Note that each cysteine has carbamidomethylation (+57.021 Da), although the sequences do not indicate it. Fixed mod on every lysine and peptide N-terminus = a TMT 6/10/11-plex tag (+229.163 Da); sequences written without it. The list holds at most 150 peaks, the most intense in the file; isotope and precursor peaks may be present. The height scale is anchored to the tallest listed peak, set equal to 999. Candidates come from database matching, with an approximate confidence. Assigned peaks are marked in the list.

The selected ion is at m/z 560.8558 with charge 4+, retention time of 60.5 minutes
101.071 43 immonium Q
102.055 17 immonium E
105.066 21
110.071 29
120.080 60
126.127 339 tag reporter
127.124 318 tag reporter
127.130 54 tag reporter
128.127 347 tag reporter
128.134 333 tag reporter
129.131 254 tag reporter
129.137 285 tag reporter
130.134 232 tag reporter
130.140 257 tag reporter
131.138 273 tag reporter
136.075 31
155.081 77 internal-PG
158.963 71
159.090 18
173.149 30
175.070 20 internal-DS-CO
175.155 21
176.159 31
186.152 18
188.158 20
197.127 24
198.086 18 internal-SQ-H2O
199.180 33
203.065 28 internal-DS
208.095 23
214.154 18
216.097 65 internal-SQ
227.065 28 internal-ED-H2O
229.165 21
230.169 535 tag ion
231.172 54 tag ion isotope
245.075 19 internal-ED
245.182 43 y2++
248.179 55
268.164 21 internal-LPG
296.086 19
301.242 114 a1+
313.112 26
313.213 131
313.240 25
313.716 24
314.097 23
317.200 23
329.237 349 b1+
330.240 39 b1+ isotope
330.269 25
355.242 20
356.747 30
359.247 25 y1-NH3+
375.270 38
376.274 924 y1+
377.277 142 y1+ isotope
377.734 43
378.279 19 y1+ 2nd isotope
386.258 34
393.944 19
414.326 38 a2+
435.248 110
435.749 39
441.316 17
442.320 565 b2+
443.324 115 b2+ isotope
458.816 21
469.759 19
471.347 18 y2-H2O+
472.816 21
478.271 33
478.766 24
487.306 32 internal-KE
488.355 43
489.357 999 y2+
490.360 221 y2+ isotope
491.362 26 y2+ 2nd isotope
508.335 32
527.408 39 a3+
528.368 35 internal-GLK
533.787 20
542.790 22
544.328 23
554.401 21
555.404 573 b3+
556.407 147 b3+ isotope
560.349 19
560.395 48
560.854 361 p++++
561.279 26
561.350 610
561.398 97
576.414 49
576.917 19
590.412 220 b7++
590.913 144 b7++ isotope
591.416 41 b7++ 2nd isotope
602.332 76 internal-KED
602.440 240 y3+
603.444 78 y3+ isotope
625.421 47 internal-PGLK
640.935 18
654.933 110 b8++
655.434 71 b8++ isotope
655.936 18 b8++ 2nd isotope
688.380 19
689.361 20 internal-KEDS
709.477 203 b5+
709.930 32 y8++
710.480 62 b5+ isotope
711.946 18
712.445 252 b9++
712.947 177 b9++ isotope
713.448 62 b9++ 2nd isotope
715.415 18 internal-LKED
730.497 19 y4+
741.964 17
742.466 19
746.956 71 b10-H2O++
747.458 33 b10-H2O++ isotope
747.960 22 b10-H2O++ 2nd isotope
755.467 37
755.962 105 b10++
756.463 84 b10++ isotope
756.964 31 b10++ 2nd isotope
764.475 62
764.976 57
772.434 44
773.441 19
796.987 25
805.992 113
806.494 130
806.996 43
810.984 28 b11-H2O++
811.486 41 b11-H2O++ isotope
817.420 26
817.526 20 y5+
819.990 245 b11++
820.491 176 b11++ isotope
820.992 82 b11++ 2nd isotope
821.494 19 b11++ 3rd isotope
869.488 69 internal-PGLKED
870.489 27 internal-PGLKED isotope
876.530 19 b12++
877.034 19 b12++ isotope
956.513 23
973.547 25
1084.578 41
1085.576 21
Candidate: VILPGLKEDSQILK (0.99)
Molecular formula: C95[13C]12H185N20[15N]3O27
Precursor mass error: -8.2 ppm
Explained intensity: 79%
Bonds covered: 12 of 13
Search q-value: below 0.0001
Protein match: Structural maintenance of chromosomes flexible hinge domain-containing protein 1 (Smchd1, Q6P5D8)
Organism: Mus musculus
Order not fixed by the main ion series: P4-G5

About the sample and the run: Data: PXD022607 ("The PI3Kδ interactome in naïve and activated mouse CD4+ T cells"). Sample source (organism): Mus musculus. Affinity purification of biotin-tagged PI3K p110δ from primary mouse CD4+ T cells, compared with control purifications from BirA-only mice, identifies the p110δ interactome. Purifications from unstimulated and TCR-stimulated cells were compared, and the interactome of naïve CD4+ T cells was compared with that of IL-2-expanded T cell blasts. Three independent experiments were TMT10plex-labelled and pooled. The sample: material: CD4+ T cell blasts; extract: streptavidin affinity purification; mixed: p110δ-AviTag vs control pull-down, unstimulated vs TCR-stimulated. The peptides come from proteins digested with trypsin. How were the spectra acquired? On Q Exactive Plus, using HCD.